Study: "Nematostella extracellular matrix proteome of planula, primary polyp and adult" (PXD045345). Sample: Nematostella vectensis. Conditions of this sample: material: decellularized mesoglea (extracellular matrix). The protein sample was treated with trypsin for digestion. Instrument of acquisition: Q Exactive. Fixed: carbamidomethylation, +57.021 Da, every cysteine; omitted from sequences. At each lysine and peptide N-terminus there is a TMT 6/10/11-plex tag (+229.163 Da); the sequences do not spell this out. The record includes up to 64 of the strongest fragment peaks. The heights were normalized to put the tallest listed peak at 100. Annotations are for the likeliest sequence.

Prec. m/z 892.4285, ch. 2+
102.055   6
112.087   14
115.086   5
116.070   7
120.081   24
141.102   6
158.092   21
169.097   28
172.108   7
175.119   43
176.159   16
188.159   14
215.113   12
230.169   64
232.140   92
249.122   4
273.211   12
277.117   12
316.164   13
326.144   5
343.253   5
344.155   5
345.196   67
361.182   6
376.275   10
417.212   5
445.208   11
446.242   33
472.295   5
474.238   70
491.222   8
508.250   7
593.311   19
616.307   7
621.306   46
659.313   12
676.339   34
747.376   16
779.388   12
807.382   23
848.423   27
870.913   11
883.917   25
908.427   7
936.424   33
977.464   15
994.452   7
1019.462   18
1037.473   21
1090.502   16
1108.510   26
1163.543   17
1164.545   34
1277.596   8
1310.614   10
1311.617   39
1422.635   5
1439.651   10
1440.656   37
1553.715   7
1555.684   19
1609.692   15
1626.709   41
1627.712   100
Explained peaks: y1 (175.119); y2 (232.140); y3 (361.182); y4 (508.250); y6 (676.339); y7 (747.376); y8 (848.423); y9 (977.464); y10 (1163.543); y11 (1310.614); y12 (1439.651); b1 (345.196); b2 (474.238); b3 (621.306); b4 (807.382); b5 (936.424); b6 (1037.473); b7 (1108.510); y1-NH3 (158.092); y2-NH3 (215.113); y3-NH3 (344.155); y4-NH3 (491.222); y6-NH3 (659.313); y12-NH3 (1422.635); b6-H2O (1019.462); b7-H2O (1090.502); a2 (446.242); a3 (593.311); a4 (779.388); a5 (908.427); precursor-NH3 2+ (883.917); int(AP-CO) (141.102); int(AP) (169.097); int(EF-CO) (249.122); int(EF) (277.117); int(PAF) (316.164); int(PAFE) (445.208); imm E (102.055); imm R-NH3 (112.087); imm F (120.081); cleaved tag (230.169)
Proposed peptide: DEFWETAPAFEGR (99%)
Modified residues: only the fixed ones
Matched intensity: 69%
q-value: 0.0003
Precursor neutral mass: 1782.842 Da
Order not fixed by the main ion series: P8-A9